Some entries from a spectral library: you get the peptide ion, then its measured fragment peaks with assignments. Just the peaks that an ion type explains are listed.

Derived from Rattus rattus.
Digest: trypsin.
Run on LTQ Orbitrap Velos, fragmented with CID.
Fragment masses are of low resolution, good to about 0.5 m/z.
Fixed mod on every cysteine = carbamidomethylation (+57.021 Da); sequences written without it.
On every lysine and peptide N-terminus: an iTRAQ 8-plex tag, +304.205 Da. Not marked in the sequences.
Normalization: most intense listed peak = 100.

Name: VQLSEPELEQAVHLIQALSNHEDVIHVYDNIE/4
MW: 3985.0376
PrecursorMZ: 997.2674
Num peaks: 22
404.32 24 b1
532.36 26 b2
645.45 31 b3
843.62 17 b5-H2O
861.59 97 b5
862.58 26 b5 M+1
872.47 21 y7-NH3
883.38 48 b13++
889.52 25 y7
890.61 17 y7 M+1
962.74 54 b23+++
1033.41 67 b25+++
1079.28 100 b26+++
1087.64 39 b7
1088.66 19 b7 M+1
1152.39 36 b18++ or y30+++
1199.58 17 y10-NH3
1200.66 22 b8
1242.99 43 b30+++
1253.03 21 b20++
1329.72 33 b9
1627.82 23 b12 or y28++
Posterior probability: 99%

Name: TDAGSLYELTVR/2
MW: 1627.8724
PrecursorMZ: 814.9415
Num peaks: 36
375.29 3 y3
406.32 7 b1
488.36 18 y4
489.35 4 y4 M+1
503.28 15 b2-H2O
521.27 64 b2
522.31 8 b2 M+1
592.38 10 b3
617.46 6 y5
649.37 6 b4
718.44 7 b5-H2O
736.52 6 b5
780.55 13 y6
781.60 4 y6 M+1
831.55 7 b6-H2O
849.53 9 b6
850.60 3 b6 M+1
893.57 9 y7
980.61 8 y8
981.59 3 y8 M+1
1012.47 8 b7
1013.45 3 b7 M+1
1037.65 26 y9
1038.67 14 y9 M+1
1090.62 4 y10-H2O
1108.65 100 y10
1109.63 54 y10 M+1
1123.67 3 b8-H2O
1141.58 18 b8
1142.62 7 b8 M+1
1205.68 3 y11-H2O
1206.66 3 y11-NH3
1223.62 25 y11
1224.66 15 y11 M+1
1254.65 5 b9
1436.73 3 b11-H2O
Posterior probability: 99%

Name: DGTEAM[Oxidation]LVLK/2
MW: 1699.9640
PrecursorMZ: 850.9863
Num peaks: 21
420.30 100 b1
421.27 11 b1 M+1
451.37 94 y1
564.44 63 y2
565.57 9 y2 M+1
663.53 31 y3
707.43 45 b4
776.67 20 y4
777.64 10 y4 M+1
778.50 36 b5
779.66 10 b5 M+1
925.56 30 b6
994.67 23 y6
1038.59 34 b7
1039.65 10 b7 M+1
1137.65 64 b8
1138.73 24 b8 M+1
1250.65 46 b9
1251.75 22 b9 M+1
1281.77 55 y9
1282.73 23 y9 M+1
Posterior probability: 99%